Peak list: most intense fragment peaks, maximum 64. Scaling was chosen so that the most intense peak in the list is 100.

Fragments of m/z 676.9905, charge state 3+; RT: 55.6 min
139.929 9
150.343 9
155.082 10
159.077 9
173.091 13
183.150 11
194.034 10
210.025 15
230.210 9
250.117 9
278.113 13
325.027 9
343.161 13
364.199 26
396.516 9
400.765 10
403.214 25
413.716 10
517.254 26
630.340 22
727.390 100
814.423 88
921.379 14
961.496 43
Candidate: ATENDIYNFFSPLNPMR, very high, 99%
Molecular formula: C91H133N23O28S
Matched intensity: 79%
Cleavages seen: 8 of 16
From protein: Heterogeneous nuclear ribonucleoprotein H2 (HNRNPH2, P55795)
Residues: 300-316
Precursor neutral mass: 2027.950 Da
Assigned peaks:
727.390 → y6
814.423 → y7
961.496 → y8
364.199 → y6++
517.254 → y4
403.214 → y3
630.340 → y5
921.379 → b8
343.161 → internal NDI
278.113 → internal YN
173.091 → b2
155.082 → b2-H2O
250.117 → internal YN-CO

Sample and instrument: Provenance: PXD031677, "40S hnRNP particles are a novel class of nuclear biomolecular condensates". Species sampled: Homo sapiens. Cleaved with trypsin.